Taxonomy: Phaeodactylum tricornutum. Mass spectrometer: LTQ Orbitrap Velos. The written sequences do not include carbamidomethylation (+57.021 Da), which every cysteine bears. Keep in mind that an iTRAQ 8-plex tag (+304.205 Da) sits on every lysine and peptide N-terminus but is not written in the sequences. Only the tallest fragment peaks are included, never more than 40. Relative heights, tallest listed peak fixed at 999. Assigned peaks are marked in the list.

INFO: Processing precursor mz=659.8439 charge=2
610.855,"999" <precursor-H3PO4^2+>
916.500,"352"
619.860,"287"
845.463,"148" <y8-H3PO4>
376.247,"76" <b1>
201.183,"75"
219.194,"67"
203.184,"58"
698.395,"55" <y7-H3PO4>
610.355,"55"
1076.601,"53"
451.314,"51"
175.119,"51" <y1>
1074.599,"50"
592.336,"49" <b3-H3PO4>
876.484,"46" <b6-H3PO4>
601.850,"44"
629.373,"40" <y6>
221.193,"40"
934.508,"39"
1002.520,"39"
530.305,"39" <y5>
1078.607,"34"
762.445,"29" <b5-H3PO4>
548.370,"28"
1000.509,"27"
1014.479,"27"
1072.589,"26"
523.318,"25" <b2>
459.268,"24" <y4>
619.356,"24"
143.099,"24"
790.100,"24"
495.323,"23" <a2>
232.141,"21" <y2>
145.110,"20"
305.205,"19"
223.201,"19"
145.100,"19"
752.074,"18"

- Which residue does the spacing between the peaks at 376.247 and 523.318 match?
  The interval measures 147.071 and matches phenylalanine (F), residue mass 147.068.

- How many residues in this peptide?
  The peptide is 9 residues long.

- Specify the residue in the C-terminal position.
  R (arginine).

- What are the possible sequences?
  1) AFS[Phospho]VANIGR 99%

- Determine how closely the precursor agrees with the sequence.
  The computed m/z is 659.8447; the error is therefore -1.3 ppm.